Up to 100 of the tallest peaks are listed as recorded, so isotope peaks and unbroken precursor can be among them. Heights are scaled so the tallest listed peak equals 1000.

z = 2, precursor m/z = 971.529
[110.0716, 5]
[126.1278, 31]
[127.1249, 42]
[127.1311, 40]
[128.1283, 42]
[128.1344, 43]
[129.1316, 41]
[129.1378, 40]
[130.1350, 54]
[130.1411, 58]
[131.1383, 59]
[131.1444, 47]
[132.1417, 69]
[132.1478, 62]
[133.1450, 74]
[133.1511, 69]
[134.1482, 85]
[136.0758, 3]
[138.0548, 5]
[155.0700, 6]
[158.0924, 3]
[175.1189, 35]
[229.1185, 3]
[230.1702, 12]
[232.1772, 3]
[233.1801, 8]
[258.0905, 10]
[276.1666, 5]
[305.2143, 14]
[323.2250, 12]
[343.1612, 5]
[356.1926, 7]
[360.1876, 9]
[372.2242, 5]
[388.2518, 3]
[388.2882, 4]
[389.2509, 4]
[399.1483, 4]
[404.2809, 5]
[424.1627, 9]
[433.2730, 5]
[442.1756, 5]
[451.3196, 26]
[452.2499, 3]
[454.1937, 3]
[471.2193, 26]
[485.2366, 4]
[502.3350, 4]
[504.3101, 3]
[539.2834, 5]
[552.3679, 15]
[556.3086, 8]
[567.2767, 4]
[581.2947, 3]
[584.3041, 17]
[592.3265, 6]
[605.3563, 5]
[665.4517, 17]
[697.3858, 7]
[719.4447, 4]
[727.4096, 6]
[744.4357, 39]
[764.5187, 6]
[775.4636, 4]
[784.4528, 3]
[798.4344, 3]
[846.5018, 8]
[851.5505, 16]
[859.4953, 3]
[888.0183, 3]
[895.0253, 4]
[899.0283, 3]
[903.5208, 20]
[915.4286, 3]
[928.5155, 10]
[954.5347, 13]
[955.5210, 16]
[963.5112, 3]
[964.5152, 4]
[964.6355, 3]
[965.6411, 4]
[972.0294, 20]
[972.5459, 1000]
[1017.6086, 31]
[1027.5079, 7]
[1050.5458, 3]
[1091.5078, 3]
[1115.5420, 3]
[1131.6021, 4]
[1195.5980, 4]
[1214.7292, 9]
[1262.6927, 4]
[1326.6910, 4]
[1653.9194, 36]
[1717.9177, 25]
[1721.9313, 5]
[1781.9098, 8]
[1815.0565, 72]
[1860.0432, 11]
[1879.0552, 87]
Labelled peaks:
126.1278,reporter ion
127.1249,reporter ion
127.1311,reporter ion
128.1283,reporter ion
128.1344,reporter ion
129.1316,reporter ion
129.1378,reporter ion
130.1350,reporter ion
130.1411,reporter ion
131.1383,reporter ion
131.1444,reporter ion
132.1417,reporter ion
132.1478,reporter ion
133.1450,reporter ion
133.1511,reporter ion
134.1482,reporter ion
136.0758,imm. Y
305.2143,intact tag
451.3196,y1
452.2499,b1
552.3679,y2
665.4517,y3
764.5187,y4
851.5505,y5
964.6355,y6
1027.5079,b6-CH4SO
1091.5078,b6
1214.7292,y8
1326.6910,b9-CH4SO
Proposed sequence: (tmtpro)-M(ox)M(ox)ESYISVLTK(tmtpro)
Chance of being right: 0.90
Modified residues: a TMTpro tag on the N-terminus, oxidation on M1, oxidation on M2 and a TMTpro tag on K11; Elemental formula: C73[13C]14H146N14[15N]4O26S2; Monoisotopic mass: 1941.0448 Da; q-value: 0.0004

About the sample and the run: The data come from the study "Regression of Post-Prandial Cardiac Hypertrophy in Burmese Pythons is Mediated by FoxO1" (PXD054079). The sample material stems from Python bivittatus. Sample details: material: heart ventricle tissue; mixed: pooled feeding timepoints (TMT multiplex). The protein sample was treated with trypsin for digestion. Run on Q Exactive HF-X. These are deconvoluted peaks, so an ion of higher charge, the precursor included, can appear at its 1+ m/z.